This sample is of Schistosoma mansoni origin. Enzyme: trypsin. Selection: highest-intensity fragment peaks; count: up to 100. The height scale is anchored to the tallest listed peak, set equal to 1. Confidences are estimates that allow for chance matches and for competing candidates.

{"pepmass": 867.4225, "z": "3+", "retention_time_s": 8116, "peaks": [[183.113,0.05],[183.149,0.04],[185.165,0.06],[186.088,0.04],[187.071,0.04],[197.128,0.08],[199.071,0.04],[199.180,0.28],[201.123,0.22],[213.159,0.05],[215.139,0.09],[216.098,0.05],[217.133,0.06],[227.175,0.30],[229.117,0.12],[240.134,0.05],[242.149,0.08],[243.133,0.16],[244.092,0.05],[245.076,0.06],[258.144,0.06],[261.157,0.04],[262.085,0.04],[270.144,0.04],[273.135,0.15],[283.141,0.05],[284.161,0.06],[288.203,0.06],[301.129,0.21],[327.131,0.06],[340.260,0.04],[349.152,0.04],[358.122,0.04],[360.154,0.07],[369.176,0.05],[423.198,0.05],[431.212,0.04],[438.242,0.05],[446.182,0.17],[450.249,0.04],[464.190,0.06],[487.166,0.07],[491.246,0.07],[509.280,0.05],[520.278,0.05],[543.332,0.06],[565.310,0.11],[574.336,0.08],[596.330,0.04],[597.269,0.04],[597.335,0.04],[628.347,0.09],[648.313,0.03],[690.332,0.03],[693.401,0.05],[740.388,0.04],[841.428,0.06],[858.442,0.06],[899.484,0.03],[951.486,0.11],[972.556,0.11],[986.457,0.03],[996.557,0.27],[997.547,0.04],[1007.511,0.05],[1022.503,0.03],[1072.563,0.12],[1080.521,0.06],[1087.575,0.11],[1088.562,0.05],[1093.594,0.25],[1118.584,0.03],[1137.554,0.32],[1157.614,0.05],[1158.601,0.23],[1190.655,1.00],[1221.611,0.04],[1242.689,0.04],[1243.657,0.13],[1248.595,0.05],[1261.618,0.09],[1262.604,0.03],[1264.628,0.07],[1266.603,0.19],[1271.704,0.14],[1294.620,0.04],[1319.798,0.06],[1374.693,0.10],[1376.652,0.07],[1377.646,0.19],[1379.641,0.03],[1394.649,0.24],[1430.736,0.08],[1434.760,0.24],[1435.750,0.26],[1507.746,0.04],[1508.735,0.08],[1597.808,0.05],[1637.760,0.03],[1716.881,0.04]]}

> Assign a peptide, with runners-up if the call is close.
LLLEYANM[Oxidation]EIQEGEEEKYNIR (99%)

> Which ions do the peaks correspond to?
199.180 = a2 | 227.175 = b2 | 288.203 = y2 | 340.260 = b3 | 349.152 = internal YAN | 565.310 = y4 | 693.401 = y5 | 951.486 = y7 | 1080.521 = y8 | 1137.554 = y9 | 1248.595 = y10-18 | 1266.603 = y10 | 1376.652 = y11-18 | 1377.646 = y11-17 | 1394.649 = y11 | 1507.746 = y12

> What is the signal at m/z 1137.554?
The signal at m/z 1137.554 is annotated y9: the last 9 residues (GEEEKYNIR), charge 1+.

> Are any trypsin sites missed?
missed=1; after K17.

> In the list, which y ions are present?
y2, y4, y5, y7, y8, y9, y10, y11 and y12.